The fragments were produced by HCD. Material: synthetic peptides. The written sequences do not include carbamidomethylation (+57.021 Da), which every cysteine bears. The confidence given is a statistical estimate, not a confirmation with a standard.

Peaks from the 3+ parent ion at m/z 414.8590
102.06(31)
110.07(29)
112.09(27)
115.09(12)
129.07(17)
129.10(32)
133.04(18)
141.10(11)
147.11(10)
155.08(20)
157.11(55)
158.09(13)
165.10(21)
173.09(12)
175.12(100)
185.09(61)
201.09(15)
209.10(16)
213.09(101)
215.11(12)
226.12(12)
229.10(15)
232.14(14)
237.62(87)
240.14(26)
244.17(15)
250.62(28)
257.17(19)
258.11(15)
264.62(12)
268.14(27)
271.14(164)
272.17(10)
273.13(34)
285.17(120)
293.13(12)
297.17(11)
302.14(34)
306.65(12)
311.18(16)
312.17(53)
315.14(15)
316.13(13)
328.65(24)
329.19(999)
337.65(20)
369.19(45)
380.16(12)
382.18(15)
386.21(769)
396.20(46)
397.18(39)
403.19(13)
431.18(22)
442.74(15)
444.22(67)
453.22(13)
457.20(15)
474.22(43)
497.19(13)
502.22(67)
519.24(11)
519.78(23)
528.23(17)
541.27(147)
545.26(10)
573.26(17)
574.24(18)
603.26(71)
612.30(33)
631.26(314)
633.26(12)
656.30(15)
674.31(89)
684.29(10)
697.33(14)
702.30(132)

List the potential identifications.
GGRCAEAPDPGR
Reliability: 0.99
Alternative assignments: none found

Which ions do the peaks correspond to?
* 175.12 = y1
* 232.14 = y2
* 329.19 = y3
* 165.10 = y3²⁺
* 444.22 = y4
* 541.27 = y5
* 271.14 = y5²⁺
* 612.30 = y6
* 306.65 = y6²⁺
* 431.18 = b4
* 502.22 = b5
* 631.26 = b6
* 316.13 = b6²⁺
* 702.30 = b7
* 157.11 = y1-H2O
* 158.09 = y1-NH3
* 215.11 = y2-NH3
* 311.18 = y3-H2O
* 312.17 = y3-NH3
* 684.29 = b7-H2O
* 403.19 = a4
* 474.22 = a5
* 603.26 = a6
* 674.31 = a7
* 155.08 = internal PG
* 173.09 = internal AE-CO
* 185.09 = internal PD-CO
* 201.09 = internal AE
* 213.09 = internal PD
* 102.06 = E immonium
* 112.09 = R-NH3 immonium
* 133.04 = C(cam) immonium

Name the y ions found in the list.
y1, y2, y3, y4, y5 and y6.

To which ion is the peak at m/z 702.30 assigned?
The ion b7 gives the peak at m/z 702.30; it corresponds to the first 7 residues (GGRCAEA), charge 1+.

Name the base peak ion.
m/z 329.19 = y3; the last 3 residues (PGR), charge 1+.